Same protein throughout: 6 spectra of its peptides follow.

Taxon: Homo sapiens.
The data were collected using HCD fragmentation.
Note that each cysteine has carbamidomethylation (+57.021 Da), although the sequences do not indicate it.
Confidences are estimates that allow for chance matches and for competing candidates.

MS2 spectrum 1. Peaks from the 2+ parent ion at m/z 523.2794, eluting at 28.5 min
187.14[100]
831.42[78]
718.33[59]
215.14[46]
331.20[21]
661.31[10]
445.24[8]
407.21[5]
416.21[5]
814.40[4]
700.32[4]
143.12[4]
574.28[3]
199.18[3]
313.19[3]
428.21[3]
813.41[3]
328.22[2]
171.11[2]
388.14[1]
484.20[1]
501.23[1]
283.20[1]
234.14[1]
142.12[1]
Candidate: TLLGSENPSK (confident)
Peak assignments:
  143.12 internal LG-CO
  171.11 internal LG
  187.14 a2
  215.14 b2
  234.14 y2
  313.19 y3-H2O
  328.22 b3
  331.20 y3
  388.14 internal GSEN
  407.21 y8-H2O(2+)
  416.21 y8(2+)
  428.21 y4-NH3
  445.24 y4
  574.28 y5
  661.31 y6
  700.32 y7-H2O
  718.33 y7
  813.41 y8-H2O
  831.42 y8

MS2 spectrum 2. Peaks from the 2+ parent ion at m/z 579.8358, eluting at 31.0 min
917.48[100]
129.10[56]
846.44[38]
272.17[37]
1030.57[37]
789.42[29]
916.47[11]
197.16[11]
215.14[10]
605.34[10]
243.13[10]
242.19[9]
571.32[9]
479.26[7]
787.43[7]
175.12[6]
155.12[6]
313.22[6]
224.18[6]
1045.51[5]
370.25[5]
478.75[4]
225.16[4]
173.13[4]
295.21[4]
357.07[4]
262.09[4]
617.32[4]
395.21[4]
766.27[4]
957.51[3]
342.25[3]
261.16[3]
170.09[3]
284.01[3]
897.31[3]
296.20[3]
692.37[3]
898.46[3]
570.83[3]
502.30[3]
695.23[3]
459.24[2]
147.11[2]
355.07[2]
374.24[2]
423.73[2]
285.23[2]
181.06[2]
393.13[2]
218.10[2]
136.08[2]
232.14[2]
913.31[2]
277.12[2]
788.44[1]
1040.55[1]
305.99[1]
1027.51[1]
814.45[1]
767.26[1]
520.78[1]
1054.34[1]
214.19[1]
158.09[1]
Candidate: KLAGPSPYLGR (confident)
Peak assignments:
  136.08 Y immonium
  158.09 y1-NH3
  175.12 y1
  214.19 a2
  224.18 b2-H2O
  225.16 b2-NH3
  232.14 y2
  242.19 b2
  285.23 a3
  295.21 b3-H2O
  296.20 b3-NH3
  313.22 b3
  342.25 a4
  370.25 b4
  395.21 y7(2+)
  423.73 y8(2+)
  459.24 y9(2+)
  570.83 p-H2O(2+)
  571.32 p-NH3(2+)
  605.34 y5
  692.37 y6
  789.42 y7
  814.45 b8
  846.44 y8
  917.48 y9
  1030.57 y10

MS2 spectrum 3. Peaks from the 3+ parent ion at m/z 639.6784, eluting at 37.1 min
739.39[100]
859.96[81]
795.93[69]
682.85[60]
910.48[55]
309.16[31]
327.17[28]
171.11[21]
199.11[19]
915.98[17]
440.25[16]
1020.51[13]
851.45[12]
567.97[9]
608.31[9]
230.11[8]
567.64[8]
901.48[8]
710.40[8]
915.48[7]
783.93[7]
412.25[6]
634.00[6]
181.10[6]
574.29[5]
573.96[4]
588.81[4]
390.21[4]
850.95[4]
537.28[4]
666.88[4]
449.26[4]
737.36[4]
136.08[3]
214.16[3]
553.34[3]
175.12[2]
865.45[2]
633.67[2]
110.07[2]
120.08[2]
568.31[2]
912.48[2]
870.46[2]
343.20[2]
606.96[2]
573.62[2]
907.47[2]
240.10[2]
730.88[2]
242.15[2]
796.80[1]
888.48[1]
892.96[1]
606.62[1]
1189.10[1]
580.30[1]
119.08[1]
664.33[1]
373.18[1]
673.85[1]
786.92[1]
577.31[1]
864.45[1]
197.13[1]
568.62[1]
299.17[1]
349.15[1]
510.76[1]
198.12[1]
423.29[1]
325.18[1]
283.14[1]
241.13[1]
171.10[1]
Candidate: PTQIISTRPSVEAFGGTR (confident)
Peak assignments:
  120.08 F immonium
  171.11 a2
  175.12 y1
  181.10 b2-H2O
  199.11 b2
  214.16 internal QI-CO
  230.11 internal TQ
  242.15 internal QI
  299.17 a3
  309.16 b3-H2O
  325.18 internal TQI-H2O
  327.17 b3
  343.20 internal TQI
  373.18 y4-NH3
  390.21 y4
  412.25 a4
  440.25 b4
  449.26 b8(2+)
  510.76 y10(2+)
  537.28 y5
  553.34 b5
  580.30 y11-NH3(2+)
  588.81 y11(2+)
  608.31 y6
  634.00 p-NH3(3+)
  673.85 y13-H2O(2+)
  682.85 y13(2+)
  730.88 y14-NH3(2+)
  737.36 y7
  739.39 y14(2+)
  795.93 y15(2+)
  850.95 y16-H2O(2+)
  851.45 y16-NH3(2+)
  859.96 y16(2+)
  901.48 y17-H2O(2+)
  910.48 y17(2+)
  1020.51 y10

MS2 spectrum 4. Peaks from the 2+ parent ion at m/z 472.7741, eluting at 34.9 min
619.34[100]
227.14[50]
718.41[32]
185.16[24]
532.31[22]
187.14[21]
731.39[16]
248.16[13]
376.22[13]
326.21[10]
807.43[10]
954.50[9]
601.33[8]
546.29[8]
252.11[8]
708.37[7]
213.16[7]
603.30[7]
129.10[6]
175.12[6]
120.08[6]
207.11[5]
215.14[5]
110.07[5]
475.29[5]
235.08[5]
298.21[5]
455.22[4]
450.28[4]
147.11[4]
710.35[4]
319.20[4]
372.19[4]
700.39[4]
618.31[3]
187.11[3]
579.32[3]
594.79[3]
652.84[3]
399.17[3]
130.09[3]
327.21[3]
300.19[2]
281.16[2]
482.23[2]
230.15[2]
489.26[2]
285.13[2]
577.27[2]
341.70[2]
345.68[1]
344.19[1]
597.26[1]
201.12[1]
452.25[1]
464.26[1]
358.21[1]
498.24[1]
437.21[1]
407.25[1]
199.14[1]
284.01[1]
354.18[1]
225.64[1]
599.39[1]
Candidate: [Acetyl]-ALVSGVGATK (confident)
Peak assignments:
  129.10 y1-H2O
  130.09 y1-NH3
  147.11 y1
  185.16 internal LV-CO
  187.11 internal VS
  199.14 a2
  213.16 internal LV
  227.14 b2
  230.15 y2-H2O
  248.16 y2
  298.21 a3
  300.19 internal LVS
  319.20 y3
  326.21 b3
  358.21 y4-H2O
  376.22 y4
  407.25 y9-H2O(2+)
  452.25 b5-H2O
  464.26 p-NH3(2+)
  475.29 y5
  532.31 y6
  601.33 y7-H2O
  619.34 y7
  700.39 y8-H2O
  718.41 y8

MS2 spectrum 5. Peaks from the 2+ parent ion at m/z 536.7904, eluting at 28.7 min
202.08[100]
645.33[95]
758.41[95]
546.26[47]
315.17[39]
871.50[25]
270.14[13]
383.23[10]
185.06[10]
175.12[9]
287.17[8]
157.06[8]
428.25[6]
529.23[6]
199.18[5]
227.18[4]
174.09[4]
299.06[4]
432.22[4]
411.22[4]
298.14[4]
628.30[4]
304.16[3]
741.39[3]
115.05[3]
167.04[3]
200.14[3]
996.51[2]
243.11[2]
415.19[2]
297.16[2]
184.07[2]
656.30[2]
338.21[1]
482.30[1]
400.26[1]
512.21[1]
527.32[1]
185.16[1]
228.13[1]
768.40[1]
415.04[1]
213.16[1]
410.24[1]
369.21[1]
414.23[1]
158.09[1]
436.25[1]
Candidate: SNILVNQER (confident)
Peak assignments:
  158.09 y1-NH3
  174.09 a2
  175.12 y1
  184.07 b2-H2O
  185.06 b2-NH3
  185.16 internal LV-CO
  199.18 internal IL-CO
  200.14 internal NI-CO
  202.08 b2
  213.16 internal LV
  227.18 internal IL
  228.13 internal NI
  243.11 internal NQ
  287.17 a3
  297.16 b3-H2O
  298.14 b3-NH3
  304.16 y2
  315.17 b3
  400.26 a4
  410.24 b4-H2O
  411.22 b4-NH3
  415.19 y3-NH3
  428.25 b4
  432.22 y3
  436.25 y7(2+)
  527.32 b5
  529.23 y4-NH3
  546.26 y4
  628.30 y5-NH3
  645.33 y5
  741.39 y6-NH3
  758.41 y6
  871.50 y7

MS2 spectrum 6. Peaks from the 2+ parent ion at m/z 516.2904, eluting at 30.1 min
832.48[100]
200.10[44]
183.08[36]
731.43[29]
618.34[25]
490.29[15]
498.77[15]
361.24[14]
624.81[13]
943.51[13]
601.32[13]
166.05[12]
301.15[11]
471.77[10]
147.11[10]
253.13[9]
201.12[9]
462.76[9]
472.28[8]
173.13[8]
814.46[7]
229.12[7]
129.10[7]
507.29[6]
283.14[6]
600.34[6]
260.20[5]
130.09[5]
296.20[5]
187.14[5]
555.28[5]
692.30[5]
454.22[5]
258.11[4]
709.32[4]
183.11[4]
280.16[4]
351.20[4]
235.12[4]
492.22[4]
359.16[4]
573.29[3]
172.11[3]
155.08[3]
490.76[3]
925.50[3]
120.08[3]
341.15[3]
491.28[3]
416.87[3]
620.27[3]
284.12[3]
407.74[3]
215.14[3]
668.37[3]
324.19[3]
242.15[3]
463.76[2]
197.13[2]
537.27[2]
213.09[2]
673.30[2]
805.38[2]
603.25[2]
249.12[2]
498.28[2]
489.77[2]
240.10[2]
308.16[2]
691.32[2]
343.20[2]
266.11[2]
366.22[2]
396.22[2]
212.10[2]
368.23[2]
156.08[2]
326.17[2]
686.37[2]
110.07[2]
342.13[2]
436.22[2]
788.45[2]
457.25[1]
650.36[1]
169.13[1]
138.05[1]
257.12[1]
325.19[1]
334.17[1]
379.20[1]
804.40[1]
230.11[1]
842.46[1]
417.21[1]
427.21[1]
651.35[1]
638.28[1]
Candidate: AQTLQETLK (confident)
Peak assignments:
  129.10 y1-H2O
  130.09 y1-NH3
  147.11 y1
  172.11 a2
  183.08 b2-NH3
  187.14 internal TL-CO
  197.13 internal TL-H2O
  200.10 b2
  212.10 internal QT-H2O
  215.14 internal TL
  230.11 internal QT
  240.10 internal QE-H2O
  242.15 internal LQ
  258.11 internal QE
  260.20 y2
  283.14 b3-H2O
  284.12 b3-NH3
  301.15 b3
  325.19 internal QTL-H2O
  341.15 internal QET-H2O
  343.20 internal QTL
  359.16 internal QET
  361.24 y3
  366.22 y6(2+)
  396.22 b4-H2O
  407.74 y7-H2O(2+)
  471.77 y8-H2O(2+)
  472.28 y4-H2O
  490.29 y4
  507.29 p-H2O(2+)
  600.34 y5-H2O
  601.32 y5-NH3
  618.34 y5
  731.43 y6
  814.46 y7-H2O
  832.48 y7
  943.51 y8-NH3

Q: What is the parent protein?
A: Endonuclease/exonuclease/phosphatase family domain-containing protein 1 (EEPD1, Q7L9B9).

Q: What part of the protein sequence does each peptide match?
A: SNILVNQER (31-39), ALVSGVGATK (81-90), PTQIISTRPSVEAFGGTR (238-255), KLAGPSPYLGR (380-390), TLLGSENPSK (409-418), AQTLQETLK (430-438).

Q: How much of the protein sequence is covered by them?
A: 67 of 569 residues, which is 12%.